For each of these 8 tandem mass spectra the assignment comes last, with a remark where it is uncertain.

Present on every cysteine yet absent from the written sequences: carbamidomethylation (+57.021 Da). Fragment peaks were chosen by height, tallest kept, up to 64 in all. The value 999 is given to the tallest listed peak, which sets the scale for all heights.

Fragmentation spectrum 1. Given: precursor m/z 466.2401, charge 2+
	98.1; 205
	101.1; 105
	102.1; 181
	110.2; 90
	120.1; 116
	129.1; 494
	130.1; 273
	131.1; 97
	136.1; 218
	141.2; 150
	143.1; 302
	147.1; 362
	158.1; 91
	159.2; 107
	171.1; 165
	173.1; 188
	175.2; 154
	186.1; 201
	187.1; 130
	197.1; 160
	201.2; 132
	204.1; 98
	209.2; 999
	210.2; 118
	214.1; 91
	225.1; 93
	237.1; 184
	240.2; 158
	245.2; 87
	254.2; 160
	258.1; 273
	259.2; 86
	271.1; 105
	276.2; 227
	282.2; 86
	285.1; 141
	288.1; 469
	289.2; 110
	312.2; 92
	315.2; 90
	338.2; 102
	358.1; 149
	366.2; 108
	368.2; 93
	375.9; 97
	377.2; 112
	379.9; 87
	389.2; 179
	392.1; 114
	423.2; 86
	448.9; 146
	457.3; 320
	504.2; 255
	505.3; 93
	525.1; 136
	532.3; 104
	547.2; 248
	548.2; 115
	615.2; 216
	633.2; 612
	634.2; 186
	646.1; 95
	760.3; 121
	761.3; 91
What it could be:
1. IGQEN[Deamidated]IEK: 0.99
Chemical formula: C39H66N10O16
Observed mass: 930.466 Da
Ion assignments:
	98.1; 205 [?]
	101.1; 105 [?]
	102.1; 181 [?]
	110.2; 90 [?]
	120.1; 116 [?]
	129.1; 494 [y1-18]
	130.1; 273 [?]
	131.1; 97 [?]
	136.1; 218 [?]
	141.2; 150 [?]
	143.1; 302 [a2]
	147.1; 362 [y1]
	158.1; 91 [?]
	159.2; 107 [?]
	171.1; 165 [b2]
	173.1; 188 [?]
	175.2; 154 [?]
	186.1; 201 [?]
	187.1; 130 [?]
	197.1; 160 [?]
	201.2; 132 [?]
	204.1; 98 [?]
	209.2; 999 [?]
	210.2; 118 [?]
	214.1; 91 [?]
	225.1; 93 [?]
	237.1; 184 [?]
	240.2; 158 [?]
	245.2; 87 [?]
	254.2; 160 [?]
	258.1; 273 [y2-18]
	259.2; 86 [?]
	271.1; 105 [a3]
	276.2; 227 [y2]
	282.2; 86 [b3-17]
	285.1; 141 [?]
	288.1; 469 [?]
	289.2; 110 [?]
	312.2; 92 [?]
	315.2; 90 [?]
	338.2; 102 [?]
	358.1; 149 [?]
	366.2; 108 [?]
	368.2; 93 [?]
	375.9; 97 [?]
	377.2; 112 [?]
	379.9; 87 [?]
	389.2; 179 [y3]
	392.1; 114 [?]
	423.2; 86 [?]
	448.9; 146 [?]
	457.3; 320 [precursor-18(2+)]
	504.2; 255 [y4]
	505.3; 93 [y4 iso1]
	525.1; 136 [?]
	532.3; 104 [?]
	547.2; 248 [?]
	548.2; 115 [?]
	615.2; 216 [?]
	633.2; 612 [y5]
	634.2; 186 [y5 iso1]
	646.1; 95 [?]
	760.3; 121 [?]
	761.3; 91 [?]

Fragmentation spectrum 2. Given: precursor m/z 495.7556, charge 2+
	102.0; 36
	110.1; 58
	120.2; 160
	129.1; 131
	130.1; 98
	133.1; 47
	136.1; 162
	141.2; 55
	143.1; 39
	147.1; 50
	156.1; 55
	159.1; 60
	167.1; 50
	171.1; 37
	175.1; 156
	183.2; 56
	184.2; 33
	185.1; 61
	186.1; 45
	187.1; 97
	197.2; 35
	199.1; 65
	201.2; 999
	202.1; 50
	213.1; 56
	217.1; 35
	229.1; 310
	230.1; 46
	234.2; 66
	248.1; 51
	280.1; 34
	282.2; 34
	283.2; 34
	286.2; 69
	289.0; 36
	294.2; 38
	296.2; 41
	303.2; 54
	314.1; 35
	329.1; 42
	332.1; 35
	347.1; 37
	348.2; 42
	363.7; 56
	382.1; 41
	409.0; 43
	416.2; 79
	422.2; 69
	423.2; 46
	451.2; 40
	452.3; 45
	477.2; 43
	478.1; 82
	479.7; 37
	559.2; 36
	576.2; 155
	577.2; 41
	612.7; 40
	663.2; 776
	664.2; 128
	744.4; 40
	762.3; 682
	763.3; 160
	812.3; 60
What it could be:
1. DIVSCIQR: 0.99
Chemical formula: C40H71N13O14S
Observed mass: 989.497 Da
Ion assignments:
	102.0; 36 [?]
	110.1; 58 [?]
	120.2; 160 [?]
	129.1; 131 [?]
	130.1; 98 [?]
	133.1; 47 [?]
	136.1; 162 [?]
	141.2; 55 [?]
	143.1; 39 [?]
	147.1; 50 [?]
	156.1; 55 [?]
	159.1; 60 [?]
	167.1; 50 [?]
	171.1; 37 [?]
	175.1; 156 [y1]
	183.2; 56 [?]
	184.2; 33 [?]
	185.1; 61 [?]
	186.1; 45 [?]
	187.1; 97 [?]
	197.2; 35 [?]
	199.1; 65 [?]
	201.2; 999 [a2]
	202.1; 50 [?]
	213.1; 56 [?]
	217.1; 35 [?]
	229.1; 310 [b2]
	230.1; 46 [?]
	234.2; 66 [?]
	248.1; 51 [?]
	280.1; 34 [?]
	282.2; 34 [?]
	283.2; 34 [?]
	286.2; 69 [y2-17]
	289.0; 36 [?]
	294.2; 38 [?]
	296.2; 41 [?]
	303.2; 54 [y2]
	314.1; 35 [?]
	329.1; 42 [?]
	332.1; 35 [?]
	347.1; 37 [?]
	348.2; 42 [?]
	363.7; 56 [?]
	382.1; 41 [?]
	409.0; 43 [?]
	416.2; 79 [y3]
	422.2; 69 [?]
	423.2; 46 [?]
	451.2; 40 [?]
	452.3; 45 [?]
	477.2; 43 [?]
	478.1; 82 [?]
	479.7; 37 [?]
	559.2; 36 [y4-17]
	576.2; 155 [y4]
	577.2; 41 [y4 iso1]
	612.7; 40 [?]
	663.2; 776 [y5]
	664.2; 128 [y5 iso1]
	744.4; 40 [?]
	762.3; 682 [y6]
	763.3; 160 [y6 iso1]
	812.3; 60 [?]

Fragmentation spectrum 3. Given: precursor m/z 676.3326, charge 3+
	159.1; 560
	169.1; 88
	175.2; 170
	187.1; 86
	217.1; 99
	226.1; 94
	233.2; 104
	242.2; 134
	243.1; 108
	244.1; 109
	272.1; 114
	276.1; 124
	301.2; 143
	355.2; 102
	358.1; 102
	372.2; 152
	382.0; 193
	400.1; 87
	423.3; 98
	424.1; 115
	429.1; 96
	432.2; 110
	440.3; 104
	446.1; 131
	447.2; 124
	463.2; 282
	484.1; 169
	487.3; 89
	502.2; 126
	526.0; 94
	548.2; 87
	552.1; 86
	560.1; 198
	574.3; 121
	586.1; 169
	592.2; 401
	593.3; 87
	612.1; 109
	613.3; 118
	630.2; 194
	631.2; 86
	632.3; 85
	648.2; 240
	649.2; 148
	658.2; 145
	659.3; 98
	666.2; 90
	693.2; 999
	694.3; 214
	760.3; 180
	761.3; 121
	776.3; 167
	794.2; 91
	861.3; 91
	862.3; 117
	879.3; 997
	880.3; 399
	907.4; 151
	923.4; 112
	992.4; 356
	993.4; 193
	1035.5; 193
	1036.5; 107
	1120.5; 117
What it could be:
1. LKQNEFFQLWTECQR: 0.99
Chemical formula: C91H135N25O26S
Observed mass: 2025.976 Da
Ion assignments:
	159.1; 560 [immonium W]
	169.1; 88 [?]
	175.2; 170 [y1]
	187.1; 86 [?]
	217.1; 99 [?]
	226.1; 94 [?]
	233.2; 104 [?]
	242.2; 134 [b2]
	243.1; 108 [?]
	244.1; 109 [?]
	272.1; 114 [?]
	276.1; 124 [?]
	301.2; 143 [?]
	355.2; 102 [?]
	358.1; 102 [?]
	372.2; 152 [?]
	382.0; 193 [?]
	400.1; 87 [?]
	423.3; 98 [?]
	424.1; 115 [?]
	429.1; 96 [?]
	432.2; 110 [?]
	440.3; 104 [y6(2+)]
	446.1; 131 [y3-17]
	447.2; 124 [?]
	463.2; 282 [y3]
	484.1; 169 [?]
	487.3; 89 [?]
	502.2; 126 [?]
	526.0; 94 [?]
	548.2; 87 [?]
	552.1; 86 [?]
	560.1; 198 [?]
	574.3; 121 [?]
	586.1; 169 [?]
	592.2; 401 [y4]
	593.3; 87 [y4 iso1]
	612.1; 109 [?]
	613.3; 118 [b5]
	630.2; 194 [?]
	631.2; 86 [?]
	632.3; 85 [?]
	648.2; 240 [?]
	649.2; 148 [?]
	658.2; 145 [?]
	659.3; 98 [?]
	666.2; 90 [?]
	693.2; 999 [y5]
	694.3; 214 [y5 iso1]
	760.3; 180 [b6]
	761.3; 121 [?]
	776.3; 167 [?]
	794.2; 91 [?]
	861.3; 91 [y6-18]
	862.3; 117 [y6-17]
	879.3; 997 [y6]
	880.3; 399 [y6 iso1]
	907.4; 151 [b7]
	923.4; 112 [?]
	992.4; 356 [y7]
	993.4; 193 [y7 iso1]
	1035.5; 193 [b8]
	1036.5; 107 [b8 iso1]
	1120.5; 117 [y8]

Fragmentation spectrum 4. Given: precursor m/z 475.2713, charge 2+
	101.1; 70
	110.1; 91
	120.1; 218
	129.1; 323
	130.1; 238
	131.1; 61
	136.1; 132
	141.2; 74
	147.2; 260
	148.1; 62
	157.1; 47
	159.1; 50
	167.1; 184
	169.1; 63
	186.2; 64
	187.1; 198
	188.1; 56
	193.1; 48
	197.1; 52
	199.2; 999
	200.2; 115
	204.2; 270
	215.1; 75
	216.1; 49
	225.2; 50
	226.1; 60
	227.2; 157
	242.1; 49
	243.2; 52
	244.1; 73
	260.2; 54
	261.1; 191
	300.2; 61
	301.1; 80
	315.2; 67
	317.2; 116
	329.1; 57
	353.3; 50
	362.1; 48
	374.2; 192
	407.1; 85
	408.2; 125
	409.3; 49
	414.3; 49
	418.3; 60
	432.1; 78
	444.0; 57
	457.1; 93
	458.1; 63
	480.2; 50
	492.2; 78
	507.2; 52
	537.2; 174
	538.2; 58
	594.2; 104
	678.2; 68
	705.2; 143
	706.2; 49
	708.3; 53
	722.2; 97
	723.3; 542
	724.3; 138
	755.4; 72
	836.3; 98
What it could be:
1. LIQ[Deamidated]SVFNK: 0.99
Chemical formula: C44H72N10O13
Observed mass: 948.528 Da
Ion assignments:
	101.1; 70 [?]
	110.1; 91 [?]
	120.1; 218 [immonium F]
	129.1; 323 [y1-18]
	130.1; 238 [?]
	131.1; 61 [?]
	136.1; 132 [?]
	141.2; 74 [?]
	147.2; 260 [y1]
	148.1; 62 [?]
	157.1; 47 [?]
	159.1; 50 [?]
	167.1; 184 [?]
	169.1; 63 [?]
	186.2; 64 [?]
	187.1; 198 [?]
	188.1; 56 [?]
	193.1; 48 [?]
	197.1; 52 [?]
	199.2; 999 [a2]
	200.2; 115 [?]
	204.2; 270 [?]
	215.1; 75 [?]
	216.1; 49 [?]
	225.2; 50 [?]
	226.1; 60 [?]
	227.2; 157 [b2]
	242.1; 49 [?]
	243.2; 52 [y2-18]
	244.1; 73 [y2-17]
	260.2; 54 [?]
	261.1; 191 [y2]
	300.2; 61 [?]
	301.1; 80 [?]
	315.2; 67 [?]
	317.2; 116 [?]
	329.1; 57 [?]
	353.3; 50 [?]
	362.1; 48 [?]
	374.2; 192 [?]
	407.1; 85 [?]
	408.2; 125 [y3]
	409.3; 49 [y3 iso1]
	414.3; 49 [?]
	418.3; 60 [?]
	432.1; 78 [?]
	444.0; 57 [?]
	457.1; 93 [?]
	458.1; 63 [?]
	480.2; 50 [?]
	492.2; 78 [?]
	507.2; 52 [y4]
	537.2; 174 [?]
	538.2; 58 [?]
	594.2; 104 [y5]
	678.2; 68 [?]
	705.2; 143 [?]
	706.2; 49 [?]
	708.3; 53 [?]
	722.2; 97 [?]
	723.3; 542 [y6]
	724.3; 138 [y6 iso1]
	755.4; 72 [?]
	836.3; 98 [y7]

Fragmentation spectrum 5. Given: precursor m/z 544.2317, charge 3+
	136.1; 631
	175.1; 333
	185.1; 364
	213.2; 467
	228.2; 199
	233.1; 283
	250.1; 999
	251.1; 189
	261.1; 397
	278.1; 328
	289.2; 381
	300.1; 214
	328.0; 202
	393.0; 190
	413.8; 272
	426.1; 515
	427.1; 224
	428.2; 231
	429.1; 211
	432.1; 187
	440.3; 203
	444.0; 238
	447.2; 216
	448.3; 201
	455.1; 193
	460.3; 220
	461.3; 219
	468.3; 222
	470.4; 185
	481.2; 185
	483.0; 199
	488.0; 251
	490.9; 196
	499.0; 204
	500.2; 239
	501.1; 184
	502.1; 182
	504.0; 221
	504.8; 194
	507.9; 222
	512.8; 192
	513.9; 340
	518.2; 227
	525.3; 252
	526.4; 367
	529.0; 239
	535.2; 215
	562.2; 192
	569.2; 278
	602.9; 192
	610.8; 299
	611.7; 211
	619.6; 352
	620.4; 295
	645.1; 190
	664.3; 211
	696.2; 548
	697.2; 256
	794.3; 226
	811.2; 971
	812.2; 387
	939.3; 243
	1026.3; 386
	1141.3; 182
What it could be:
1. NYDPDSQN[Deamidated]GNVHNR: 0.90
2. NYDPDSQNGN[Deamidated]VHNR: 0.10
The fragments leave the site open.
Chemical formula: C65H95N23O27
Observed mass: 1629.673 Da
Ion assignments, assuming the first:
	136.1; 631 [immonium Y]
	175.1; 333 [y1]
	185.1; 364 [?]
	213.2; 467 [?]
	228.2; 199 [?]
	233.1; 283 [?]
	250.1; 999 [a2]
	251.1; 189 [?]
	261.1; 397 [?]
	278.1; 328 [b2]
	289.2; 381 [y2]
	300.1; 214 [?]
	328.0; 202 [?]
	393.0; 190 [b3]
	413.8; 272 [?]
	426.1; 515 [y3]
	427.1; 224 [?]
	428.2; 231 [?]
	429.1; 211 [?]
	432.1; 187 [?]
	440.3; 203 [?]
	444.0; 238 [?]
	447.2; 216 [?]
	448.3; 201 [?]
	455.1; 193 [?]
	460.3; 220 [?]
	461.3; 219 [?]
	468.3; 222 [b8(2+)]
	470.4; 185 [y8(2+)]
	481.2; 185 [?]
	483.0; 199 [?]
	488.0; 251 [?]
	490.9; 196 [?]
	499.0; 204 [?]
	500.2; 239 [?]
	501.1; 184 [?]
	502.1; 182 [?]
	504.0; 221 [?]
	504.8; 194 [?]
	507.9; 222 [?]
	512.8; 192 [?]
	513.9; 340 [y9(2+)]
	518.2; 227 [?]
	525.3; 252 [y4]
	526.4; 367 [?]
	529.0; 239 [?]
	535.2; 215 [?]
	562.2; 192 [?]
	569.2; 278 [?]
	602.9; 192 [?]
	610.8; 299 [?]
	611.7; 211 [?]
	619.6; 352 [y11(2+)]
	620.4; 295 [?]
	645.1; 190 [?]
	664.3; 211 [?]
	696.2; 548 [y6]
	697.2; 256 [y6 iso1]
	794.3; 226 [?]
	811.2; 971 [y7]
	812.2; 387 [y7 iso1]
	939.3; 243 [y8]
	1026.3; 386 [y9]
	1141.3; 182 [y10]

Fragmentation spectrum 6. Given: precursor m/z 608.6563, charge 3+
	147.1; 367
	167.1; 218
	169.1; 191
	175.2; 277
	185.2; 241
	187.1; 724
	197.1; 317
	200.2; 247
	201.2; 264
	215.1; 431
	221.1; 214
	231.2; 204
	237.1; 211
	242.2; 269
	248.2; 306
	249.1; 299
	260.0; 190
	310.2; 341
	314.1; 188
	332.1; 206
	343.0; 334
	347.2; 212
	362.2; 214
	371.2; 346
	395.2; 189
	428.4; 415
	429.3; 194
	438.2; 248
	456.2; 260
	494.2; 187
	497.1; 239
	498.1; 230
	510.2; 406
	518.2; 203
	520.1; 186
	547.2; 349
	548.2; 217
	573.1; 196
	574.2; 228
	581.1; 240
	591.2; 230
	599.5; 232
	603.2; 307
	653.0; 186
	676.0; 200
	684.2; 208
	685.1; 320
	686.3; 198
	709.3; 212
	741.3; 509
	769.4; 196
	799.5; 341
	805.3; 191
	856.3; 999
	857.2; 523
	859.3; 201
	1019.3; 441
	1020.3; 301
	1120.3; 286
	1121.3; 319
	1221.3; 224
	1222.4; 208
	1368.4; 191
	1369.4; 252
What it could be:
1. KLTIFTTYN[Deamidated]GHAEVTK: 0.99
Chemical formula: C83H130N20O26
Observed mass: 1822.947 Da
Ion assignments:
	147.1; 367 [y1]
	167.1; 218 [?]
	169.1; 191 [?]
	175.2; 277 [?]
	185.2; 241 [?]
	187.1; 724 [?]
	197.1; 317 [?]
	200.2; 247 [?]
	201.2; 264 [?]
	215.1; 431 [?]
	221.1; 214 [?]
	231.2; 204 [?]
	237.1; 211 [?]
	242.2; 269 [b2]
	248.2; 306 [y2]
	249.1; 299 [?]
	260.0; 190 [?]
	310.2; 341 [?]
	314.1; 188 [?]
	332.1; 206 [?]
	343.0; 334 [b3]
	347.2; 212 [y3]
	362.2; 214 [?]
	371.2; 346 [y7(2+)]
	395.2; 189 [?]
	428.4; 415 [y8(2+)]
	429.3; 194 [?]
	438.2; 248 [b4-18]
	456.2; 260 [b4]
	494.2; 187 [?]
	497.1; 239 [?]
	498.1; 230 [?]
	510.2; 406 [y9(2+)]
	518.2; 203 [?]
	520.1; 186 [?]
	547.2; 349 [y5]
	548.2; 217 [?]
	573.1; 196 [?]
	574.2; 228 [?]
	581.1; 240 [?]
	591.2; 230 [?]
	599.5; 232 [?]
	603.2; 307 [b5]
	653.0; 186 [?]
	676.0; 200 [?]
	684.2; 208 [y6]
	685.1; 320 [y12(2+)]
	686.3; 198 [?]
	709.3; 212 [?]
	741.3; 509 [y7]
	769.4; 196 [?]
	799.5; 341 [?]
	805.3; 191 [b7]
	856.3; 999 [y8]
	857.2; 523 [y8 iso1]
	859.3; 201 [?]
	1019.3; 441 [y9]
	1020.3; 301 [y9 iso1]
	1120.3; 286 [y10]
	1121.3; 319 [?]
	1221.3; 224 [y11]
	1222.4; 208 [y11 iso1]
	1368.4; 191 [y12]
	1369.4; 252 [?]

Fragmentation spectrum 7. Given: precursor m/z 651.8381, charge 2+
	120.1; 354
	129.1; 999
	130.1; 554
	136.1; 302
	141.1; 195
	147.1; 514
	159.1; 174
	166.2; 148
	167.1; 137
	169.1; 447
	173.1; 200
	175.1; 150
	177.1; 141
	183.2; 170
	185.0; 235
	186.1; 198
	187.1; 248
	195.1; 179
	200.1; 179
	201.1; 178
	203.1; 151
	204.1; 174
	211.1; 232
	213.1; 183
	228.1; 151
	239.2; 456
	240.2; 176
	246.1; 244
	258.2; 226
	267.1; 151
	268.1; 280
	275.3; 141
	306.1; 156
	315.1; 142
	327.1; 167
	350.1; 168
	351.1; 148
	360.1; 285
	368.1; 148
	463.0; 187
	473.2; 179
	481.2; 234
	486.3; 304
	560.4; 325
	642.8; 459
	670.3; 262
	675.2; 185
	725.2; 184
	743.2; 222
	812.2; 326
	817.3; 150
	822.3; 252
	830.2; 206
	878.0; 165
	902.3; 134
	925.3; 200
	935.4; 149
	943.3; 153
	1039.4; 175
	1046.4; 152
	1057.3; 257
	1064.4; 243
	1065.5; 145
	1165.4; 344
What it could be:
1. HTELFN[Deamidated]SLNVK: 0.99
Chemical formula: C58H91N15O19
Observed mass: 1301.662 Da
Ion assignments:
	120.1; 354 [immonium F]
	129.1; 999 [y1-18]
	130.1; 554 [?]
	136.1; 302 [?]
	141.1; 195 [?]
	147.1; 514 [y1]
	159.1; 174 [?]
	166.2; 148 [?]
	167.1; 137 [?]
	169.1; 447 [?]
	173.1; 200 [?]
	175.1; 150 [?]
	177.1; 141 [?]
	183.2; 170 [?]
	185.0; 235 [?]
	186.1; 198 [?]
	187.1; 248 [?]
	195.1; 179 [?]
	200.1; 179 [?]
	201.1; 178 [?]
	203.1; 151 [?]
	204.1; 174 [?]
	211.1; 232 [a2]
	213.1; 183 [?]
	228.1; 151 [y2-18]
	239.2; 456 [b2]
	240.2; 176 [?]
	246.1; 244 [y2]
	258.2; 226 [?]
	267.1; 151 [?]
	268.1; 280 [?]
	275.3; 141 [?]
	306.1; 156 [?]
	315.1; 142 [?]
	327.1; 167 [?]
	350.1; 168 [b3-18]
	351.1; 148 [?]
	360.1; 285 [y3]
	368.1; 148 [b3]
	463.0; 187 [?]
	473.2; 179 [y4]
	481.2; 234 [b4]
	486.3; 304 [?]
	560.4; 325 [y5]
	642.8; 459 [precursor-18(2+)]
	670.3; 262 [?]
	675.2; 185 [y6]
	725.2; 184 [b6-18]
	743.2; 222 [b6]
	812.2; 326 [b7-18]
	817.3; 150 [?]
	822.3; 252 [y7]
	830.2; 206 [b7]
	878.0; 165 [?]
	902.3; 134 [?]
	925.3; 200 [b8-18]
	935.4; 149 [y8]
	943.3; 153 [b8]
	1039.4; 175 [b9-18]
	1046.4; 152 [?]
	1057.3; 257 [b9]
	1064.4; 243 [y9]
	1065.5; 145 [y9 iso1]
	1165.4; 344 [y10]

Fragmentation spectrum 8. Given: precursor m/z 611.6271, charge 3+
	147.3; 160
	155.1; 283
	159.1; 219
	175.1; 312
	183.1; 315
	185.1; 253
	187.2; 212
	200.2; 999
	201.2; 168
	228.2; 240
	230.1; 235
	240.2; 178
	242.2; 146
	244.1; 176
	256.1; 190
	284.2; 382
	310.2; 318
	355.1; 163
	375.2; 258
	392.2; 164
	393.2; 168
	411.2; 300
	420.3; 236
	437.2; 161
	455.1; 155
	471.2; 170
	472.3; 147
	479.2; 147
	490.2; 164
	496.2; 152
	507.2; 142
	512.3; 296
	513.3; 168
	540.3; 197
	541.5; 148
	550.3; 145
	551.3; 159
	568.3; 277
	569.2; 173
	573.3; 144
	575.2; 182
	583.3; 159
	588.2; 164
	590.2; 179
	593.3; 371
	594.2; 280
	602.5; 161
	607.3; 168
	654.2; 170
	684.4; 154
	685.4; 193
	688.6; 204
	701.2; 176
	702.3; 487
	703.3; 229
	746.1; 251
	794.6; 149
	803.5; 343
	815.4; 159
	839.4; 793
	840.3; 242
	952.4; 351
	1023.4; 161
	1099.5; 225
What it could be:
1. NINN[Deamidated]YNFIHNENIGR: 0.50
2. NIN[Deamidated]NYNFIHNENIGR: 0.45
The fragments leave the site open.
Observed mass: 1831.859 Da
Ion assignments, assuming the first:
	147.3; 160 [?]
	155.1; 283 [?]
	159.1; 219 [?]
	175.1; 312 [y1]
	183.1; 315 [?]
	185.1; 253 [?]
	187.2; 212 [?]
	200.2; 999 [a2]
	201.2; 168 [?]
	228.2; 240 [b2]
	230.1; 235 [y4(2+)]
	240.2; 178 [?]
	242.2; 146 [?]
	244.1; 176 [?]
	256.1; 190 [?]
	284.2; 382 [?]
	310.2; 318 [?]
	355.1; 163 [?]
	375.2; 258 [?]
	392.2; 164 [?]
	393.2; 168 [?]
	411.2; 300 [y7-18(2+)]
	420.3; 236 [y7(2+)]
	437.2; 161 [?]
	455.1; 155 [?]
	471.2; 170 [?]
	472.3; 147 [?]
	479.2; 147 [?]
	490.2; 164 [?]
	496.2; 152 [?]
	507.2; 142 [?]
	512.3; 296 [?]
	513.3; 168 [?]
	540.3; 197 [?]
	541.5; 148 [?]
	550.3; 145 [y9(2+)]
	551.3; 159 [?]
	568.3; 277 [?]
	569.2; 173 [?]
	573.3; 144 [?]
	575.2; 182 [?]
	583.3; 159 [?]
	588.2; 164 [y5]
	590.2; 179 [?]
	593.3; 371 [?]
	594.2; 280 [?]
	602.5; 161 [?]
	607.3; 168 [y10(2+)]
	654.2; 170 [?]
	684.4; 154 [?]
	685.4; 193 [?]
	688.6; 204 [?]
	701.2; 176 [?]
	702.3; 487 [y6]
	703.3; 229 [y6 iso1]
	746.1; 251 [?]
	794.6; 149 [?]
	803.5; 343 [y13(2+)]
	815.4; 159 [?]
	839.4; 793 [y7]
	840.3; 242 [y7 iso1]
	952.4; 351 [y8]
	1023.4; 161 [?]
	1099.5; 225 [y9]

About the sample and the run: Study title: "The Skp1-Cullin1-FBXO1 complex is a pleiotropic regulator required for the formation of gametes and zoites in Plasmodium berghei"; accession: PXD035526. The sample analysed here came from Plasmodium berghei anka. Formaldehyde-fixed parasites lysed in RIPA, anti-HA magnetic bead immunoprecipitation, on-bead urea reduction/alkylation and trypsin digestion, C18 desalting; nanoLC-ESI-MS/MS DDA on Q Exactive Plus or Orbitrap Fusion Lumos, 90 min C18 gradient. Low-resolution MS/MS; allow 0.5 m/z on fragment masses.